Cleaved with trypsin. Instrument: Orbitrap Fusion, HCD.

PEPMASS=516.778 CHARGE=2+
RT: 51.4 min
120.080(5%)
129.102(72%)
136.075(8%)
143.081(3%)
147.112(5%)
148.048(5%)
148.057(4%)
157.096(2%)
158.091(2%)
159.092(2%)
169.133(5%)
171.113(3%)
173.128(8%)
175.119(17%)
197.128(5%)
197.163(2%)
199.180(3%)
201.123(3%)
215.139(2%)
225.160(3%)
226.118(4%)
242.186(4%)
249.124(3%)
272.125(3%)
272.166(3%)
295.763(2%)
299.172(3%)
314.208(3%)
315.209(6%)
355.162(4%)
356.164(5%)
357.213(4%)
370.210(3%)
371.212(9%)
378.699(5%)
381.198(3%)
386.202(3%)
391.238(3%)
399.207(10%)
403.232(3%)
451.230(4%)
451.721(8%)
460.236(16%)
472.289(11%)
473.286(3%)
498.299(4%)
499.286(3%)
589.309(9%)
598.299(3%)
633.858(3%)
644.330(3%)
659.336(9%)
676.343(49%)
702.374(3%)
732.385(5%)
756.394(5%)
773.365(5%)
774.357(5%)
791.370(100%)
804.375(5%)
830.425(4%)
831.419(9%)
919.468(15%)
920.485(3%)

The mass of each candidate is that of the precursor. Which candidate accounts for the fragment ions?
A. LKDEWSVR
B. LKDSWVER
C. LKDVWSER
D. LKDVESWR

Option B. b and y ions matched to peaks: 7 for A, 9 for B, 7 for C and 7 for D.

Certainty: 99%
What each peak is:
m/z 158.091: y_1-NH3
m/z 159.092: W immonium
m/z 175.119: y_1
m/z 225.160: b_2-NH3
m/z 242.186: b_2
m/z 357.213: b_3
m/z 386.202: y_3-NH3
m/z 403.232: y_3
m/z 451.230: y_7-H2O^2+
m/z 451.721: y_7-NH3^2+
m/z 460.236: y_7^2+
m/z 589.309: y_4
m/z 676.343: y_5
m/z 773.365: y_6-H2O
m/z 791.370: y_6
m/z 919.468: y_7